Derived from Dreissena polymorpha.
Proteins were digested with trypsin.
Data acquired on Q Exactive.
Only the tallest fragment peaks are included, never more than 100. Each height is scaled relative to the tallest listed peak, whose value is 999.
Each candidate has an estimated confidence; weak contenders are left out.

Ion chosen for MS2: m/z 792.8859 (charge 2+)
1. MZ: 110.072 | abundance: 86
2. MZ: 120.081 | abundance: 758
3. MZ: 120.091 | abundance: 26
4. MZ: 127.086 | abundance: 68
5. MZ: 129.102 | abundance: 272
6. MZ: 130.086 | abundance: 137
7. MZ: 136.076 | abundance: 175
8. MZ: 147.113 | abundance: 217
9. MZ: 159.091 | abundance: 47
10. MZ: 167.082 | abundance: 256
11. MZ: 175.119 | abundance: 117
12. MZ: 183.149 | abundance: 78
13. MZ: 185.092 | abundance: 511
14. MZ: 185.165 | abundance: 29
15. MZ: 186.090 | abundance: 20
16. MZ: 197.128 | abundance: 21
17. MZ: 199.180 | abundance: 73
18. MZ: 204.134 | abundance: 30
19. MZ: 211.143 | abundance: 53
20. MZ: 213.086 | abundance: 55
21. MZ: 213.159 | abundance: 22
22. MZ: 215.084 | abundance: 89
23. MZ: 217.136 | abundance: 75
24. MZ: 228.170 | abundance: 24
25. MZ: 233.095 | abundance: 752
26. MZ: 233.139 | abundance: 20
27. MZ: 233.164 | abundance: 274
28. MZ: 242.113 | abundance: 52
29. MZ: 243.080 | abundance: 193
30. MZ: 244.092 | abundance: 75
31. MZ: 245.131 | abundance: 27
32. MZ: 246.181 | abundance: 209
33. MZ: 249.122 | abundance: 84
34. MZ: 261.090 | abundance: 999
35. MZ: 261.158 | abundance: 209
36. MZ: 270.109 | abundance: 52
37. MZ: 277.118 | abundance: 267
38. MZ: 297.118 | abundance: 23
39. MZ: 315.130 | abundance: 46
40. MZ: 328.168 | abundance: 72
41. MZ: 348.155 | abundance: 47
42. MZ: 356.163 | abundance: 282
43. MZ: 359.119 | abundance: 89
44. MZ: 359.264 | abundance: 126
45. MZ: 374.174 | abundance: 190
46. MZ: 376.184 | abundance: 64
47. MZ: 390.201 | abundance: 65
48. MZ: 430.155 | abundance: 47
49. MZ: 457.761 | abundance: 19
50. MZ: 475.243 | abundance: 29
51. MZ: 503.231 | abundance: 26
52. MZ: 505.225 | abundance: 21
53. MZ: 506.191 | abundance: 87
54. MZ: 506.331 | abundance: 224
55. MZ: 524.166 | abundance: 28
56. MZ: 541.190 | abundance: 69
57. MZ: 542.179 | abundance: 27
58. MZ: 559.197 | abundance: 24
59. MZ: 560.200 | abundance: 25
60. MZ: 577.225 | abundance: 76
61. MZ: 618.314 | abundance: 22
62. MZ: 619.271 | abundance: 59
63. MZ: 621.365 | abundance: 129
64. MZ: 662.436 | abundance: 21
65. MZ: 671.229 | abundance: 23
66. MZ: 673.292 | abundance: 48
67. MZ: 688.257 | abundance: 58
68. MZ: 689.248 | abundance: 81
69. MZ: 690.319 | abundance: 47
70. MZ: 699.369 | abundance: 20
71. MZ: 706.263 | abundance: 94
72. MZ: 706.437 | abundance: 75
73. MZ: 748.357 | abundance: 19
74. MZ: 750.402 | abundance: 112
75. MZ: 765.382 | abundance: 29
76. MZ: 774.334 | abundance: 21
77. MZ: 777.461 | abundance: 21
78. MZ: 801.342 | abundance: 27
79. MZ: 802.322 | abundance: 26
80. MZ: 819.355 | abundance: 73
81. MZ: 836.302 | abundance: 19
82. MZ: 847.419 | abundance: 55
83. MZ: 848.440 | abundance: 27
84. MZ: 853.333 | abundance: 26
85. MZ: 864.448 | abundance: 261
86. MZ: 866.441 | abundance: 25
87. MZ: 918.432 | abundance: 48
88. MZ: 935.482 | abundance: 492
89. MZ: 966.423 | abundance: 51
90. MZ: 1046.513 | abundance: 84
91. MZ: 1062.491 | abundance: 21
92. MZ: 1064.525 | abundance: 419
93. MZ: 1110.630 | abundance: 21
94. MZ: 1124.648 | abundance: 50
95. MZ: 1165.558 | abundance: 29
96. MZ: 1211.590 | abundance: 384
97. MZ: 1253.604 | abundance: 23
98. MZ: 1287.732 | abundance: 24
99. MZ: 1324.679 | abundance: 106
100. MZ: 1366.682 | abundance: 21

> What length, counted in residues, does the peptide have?
Peptide length = 13 residues.

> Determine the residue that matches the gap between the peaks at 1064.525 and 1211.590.
Spacing 147.065 -> phenylalanine (F), residue mass 147.068.

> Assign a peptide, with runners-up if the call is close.
EMLFEANEDFIVK
Match confidence: very strong, 99%
Also possible: none in contention

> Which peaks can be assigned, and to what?
120.081 = F immonium; 129.102 = y1-H2O; 130.086 = y1-NH3; 147.113 = y1; 185.165 = IV-CO internal; 213.159 = IV internal; 217.136 = ML-CO internal; 228.170 = y2-H2O; 233.095 = a2; 233.164 = LF-CO internal; 243.080 = b2-H2O; 244.092 = NE internal; 245.131 = ML internal; 246.181 = y2; 249.122 = FE-CO internal; 261.090 = b2; 261.158 = LF internal; 277.118 = FE internal; 297.118 = EAN-H2O internal; 315.130 = EAN internal; 348.155 = FEA internal; 356.163 = b3-H2O; 359.119 = NED internal; 359.264 = y3; 374.174 = b3; 376.184 = DFI internal; 390.201 = LFE internal; 430.155 = ANED internal; 503.231 = b4-H2O; 505.225 = EDFI internal; 506.191 = NEDF internal; 506.331 = y4; 621.365 = y5; 750.402 = y6; 847.419 = y7-NH3; 864.448 = y7; 935.482 = y8; 1046.513 = y9-H2O; 1064.525 = y9; 1211.590 = y10; 1324.679 = y11

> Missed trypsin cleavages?
The peptide contains none.

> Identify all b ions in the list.
b2 and b3.

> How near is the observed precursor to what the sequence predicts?
The theoretical m/z is 792.8843, which gives an error of +2.0 ppm.

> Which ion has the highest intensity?
Ion: b2. m/z: 261.090. Corresponds to the first 2 residues (EM), charge 1+.